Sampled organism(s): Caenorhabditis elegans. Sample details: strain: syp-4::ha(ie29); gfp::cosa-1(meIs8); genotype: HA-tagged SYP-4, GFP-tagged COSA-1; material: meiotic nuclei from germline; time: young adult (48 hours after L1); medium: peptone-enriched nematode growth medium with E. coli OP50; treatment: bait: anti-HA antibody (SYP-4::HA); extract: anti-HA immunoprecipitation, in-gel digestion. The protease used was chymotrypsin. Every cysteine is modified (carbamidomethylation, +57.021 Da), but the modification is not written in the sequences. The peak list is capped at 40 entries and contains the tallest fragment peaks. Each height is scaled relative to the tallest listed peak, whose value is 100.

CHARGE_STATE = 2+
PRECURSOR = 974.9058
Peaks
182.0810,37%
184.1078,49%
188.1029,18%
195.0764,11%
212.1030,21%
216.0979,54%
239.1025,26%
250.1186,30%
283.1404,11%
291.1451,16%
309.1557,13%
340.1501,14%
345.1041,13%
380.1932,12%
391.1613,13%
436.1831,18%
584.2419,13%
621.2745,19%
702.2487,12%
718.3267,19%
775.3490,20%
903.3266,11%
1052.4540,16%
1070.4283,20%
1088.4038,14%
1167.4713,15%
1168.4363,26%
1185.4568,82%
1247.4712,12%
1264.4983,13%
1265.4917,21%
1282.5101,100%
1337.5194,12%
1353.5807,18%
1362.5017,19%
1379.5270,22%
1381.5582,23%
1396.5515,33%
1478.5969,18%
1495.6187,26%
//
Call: NPPANSNHGYNDDVNTGY
Estimated confidence: secure, 98%
Modifications: none
Molecular formula: C81H113N25O32
Theoretical neutral mass: 1947.7983 Da
Precursor error: -0.7 ppm
Share of listed intensity explained: 44%
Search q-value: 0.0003
From protein: Cytotoxic granule-associated RNA binding protein tiar-1 (tiar-1, Q95QV8)
Protein's organism: Caenorhabditis elegans
Annotated peaks: [(184.1078, "a2"), (182.0810, "y1"), (1396.5515, "b13"), (1495.6187, "b14"), (239.1025, "y2"), (1379.5270, "b13-17"), (1265.4917, "b12-17 isotope"), (212.1030, "b2"), (621.2745, "int PANSNH"), (1478.5969, "b14-17"), (436.1831, "y4-18"), (291.1451, "b3-18"), (1052.4540, "b10"), (340.1501, "y3"), (1264.4983, "b12-17"), (345.1041, "int NDD"), (309.1557, "b3"), (380.1932, "b4"), (283.1404, "int PAN"), (195.0764, "b2-17")]